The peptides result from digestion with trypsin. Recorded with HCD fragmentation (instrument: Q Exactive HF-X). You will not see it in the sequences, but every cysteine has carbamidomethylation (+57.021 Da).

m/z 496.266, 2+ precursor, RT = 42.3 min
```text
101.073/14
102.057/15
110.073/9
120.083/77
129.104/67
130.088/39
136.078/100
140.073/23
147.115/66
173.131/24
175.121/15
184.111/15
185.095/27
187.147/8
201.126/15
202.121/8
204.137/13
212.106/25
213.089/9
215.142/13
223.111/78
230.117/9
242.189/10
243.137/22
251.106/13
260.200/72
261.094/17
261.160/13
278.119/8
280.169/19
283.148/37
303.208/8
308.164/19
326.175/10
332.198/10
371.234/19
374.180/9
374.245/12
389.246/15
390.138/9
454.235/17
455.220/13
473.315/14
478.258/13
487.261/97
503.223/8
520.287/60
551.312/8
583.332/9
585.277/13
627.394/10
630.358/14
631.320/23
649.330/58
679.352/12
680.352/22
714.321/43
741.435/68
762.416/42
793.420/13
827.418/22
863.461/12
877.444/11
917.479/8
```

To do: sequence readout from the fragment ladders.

Precursor (2+) at m/z 496.266: neutral mass 990.517 Da.

y ions: C-terminus first, starting mass water plus a proton (19.018):
y1 147.115: +128.097 = K
y2 260.200: +113.085 = L/I
y3 389.246: +129.046 = E
y4 520.287: +131.041 = M
y5 649.330: +129.043 = E
y6 762.416: +113.086 = L/I
y7 863.461: +101.045 = T
Subtract the last y ion from the whole peptide (MH+): 128.06 = Q

We match the spectrum to QTLEMELK, calculated mass 990.506 Da. Caveat: nothing in these steps tells L from I.

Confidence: 99%
Assigned peaks: 147.115 y1, 260.200 y2, 389.246 y3, 520.287 y4, 649.330 y5, 762.416 y6, 863.461 y7, 230.117 b2, 129.104 y1-H2O, 130.088 y1-NH3, 242.189 y2-H2O, 371.234 y3-H2O, 631.320 y5-H2O, 212.106 b2-H2O, 213.089 b2-NH3, 326.175 b3-NH3, 454.235 b4-H2O, 455.220 b4-NH3, 585.277 b5-H2O, 714.321 b6-H2O, 101.073 a1, 202.121 a2, 487.261 parent-H2O 2+, 187.147 internal TL-CO, 215.142 internal TL, 243.137 internal LE, 261.094 internal EM, 374.180 internal LEM, 390.138 internal EME, 503.223 internal LEME, 102.057 imm. E